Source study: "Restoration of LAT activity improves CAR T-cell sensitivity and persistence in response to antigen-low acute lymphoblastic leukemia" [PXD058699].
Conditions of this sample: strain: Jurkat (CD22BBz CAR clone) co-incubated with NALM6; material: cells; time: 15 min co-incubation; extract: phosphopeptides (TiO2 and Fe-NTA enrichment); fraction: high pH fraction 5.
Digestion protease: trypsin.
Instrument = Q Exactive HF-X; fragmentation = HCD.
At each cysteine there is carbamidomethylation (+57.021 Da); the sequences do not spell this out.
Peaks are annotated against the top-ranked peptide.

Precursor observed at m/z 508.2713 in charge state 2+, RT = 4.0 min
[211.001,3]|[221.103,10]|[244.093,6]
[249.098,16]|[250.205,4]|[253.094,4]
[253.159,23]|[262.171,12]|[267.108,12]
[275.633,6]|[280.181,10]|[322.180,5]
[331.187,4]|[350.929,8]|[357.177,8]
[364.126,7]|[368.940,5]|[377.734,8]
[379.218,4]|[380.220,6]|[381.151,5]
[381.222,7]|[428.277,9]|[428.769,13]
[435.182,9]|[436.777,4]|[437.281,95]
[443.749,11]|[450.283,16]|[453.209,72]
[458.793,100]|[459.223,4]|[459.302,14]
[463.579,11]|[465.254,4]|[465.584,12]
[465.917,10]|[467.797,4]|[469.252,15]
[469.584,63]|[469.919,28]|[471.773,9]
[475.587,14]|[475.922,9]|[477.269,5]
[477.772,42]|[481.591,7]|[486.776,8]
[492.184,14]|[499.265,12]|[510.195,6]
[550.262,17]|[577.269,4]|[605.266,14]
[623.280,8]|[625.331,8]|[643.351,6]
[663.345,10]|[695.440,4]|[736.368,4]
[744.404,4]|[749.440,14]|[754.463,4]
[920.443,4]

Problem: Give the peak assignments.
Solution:
b2-H2O	249.098
y2-H2O	262.171
b2	267.108
y2	280.181
b3-H2O	364.126
y7^2+	443.749
b4-H2O	492.184
precursor-H2O^2+	499.265
b4	510.195
b5-H2O	605.266
b5	623.280
b6	736.368
y6	749.440

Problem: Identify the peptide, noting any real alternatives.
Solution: EHDQLIEK[Label:2H(4)]
Match probability: 99%
Competing matches: -